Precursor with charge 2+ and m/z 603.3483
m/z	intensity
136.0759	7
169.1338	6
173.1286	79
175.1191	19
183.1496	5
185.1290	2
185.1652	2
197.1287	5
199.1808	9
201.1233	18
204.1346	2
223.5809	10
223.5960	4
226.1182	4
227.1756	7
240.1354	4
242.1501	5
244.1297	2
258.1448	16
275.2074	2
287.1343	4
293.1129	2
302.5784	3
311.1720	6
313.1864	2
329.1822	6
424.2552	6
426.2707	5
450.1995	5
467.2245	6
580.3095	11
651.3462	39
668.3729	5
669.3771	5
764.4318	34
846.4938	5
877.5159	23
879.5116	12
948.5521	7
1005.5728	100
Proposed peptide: TVGALIALYER (confidence 99%)
Modifications: none
Chemical formula: C55H92N14O16
Mass error: +0.4 ppm
Matched intensity: 84%
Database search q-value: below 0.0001
Source protein: Glucose-6-phosphate isomerase (KK1_009291, A0A151TSL9)
Location: 490-500
Measured neutral mass: 1204.682 Da
Residues the ladder does not order: T1-V2, Y9-E10
Peak labels:
m/z 136.0759: imm Y
m/z 173.1286: a2
m/z 175.1191: y1
m/z 185.1290: int. AL
m/z 199.1808: int. LI-28
m/z 201.1233: b2
m/z 227.1756: int. LI
m/z 240.1354: b3-18
m/z 242.1501: int. GAL
m/z 258.1448: b3
m/z 287.1343: y2-17
m/z 293.1129: int. YE
m/z 311.1720: b4-18
m/z 329.1822: b4
m/z 424.2552: b5-18
m/z 450.1995: y3-17
m/z 467.2245: y3
m/z 580.3095: y4
m/z 651.3462: y5
m/z 764.4318: y6
m/z 877.5159: y7
m/z 948.5521: y8
m/z 1005.5728: y9

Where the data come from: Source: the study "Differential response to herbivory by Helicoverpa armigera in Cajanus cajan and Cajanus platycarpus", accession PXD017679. Sampled organism(s): Cajanus cajan. Conditions of this sample: material: leaf. Digestion was done with trypsin. Source instrument: Q Exactive HF.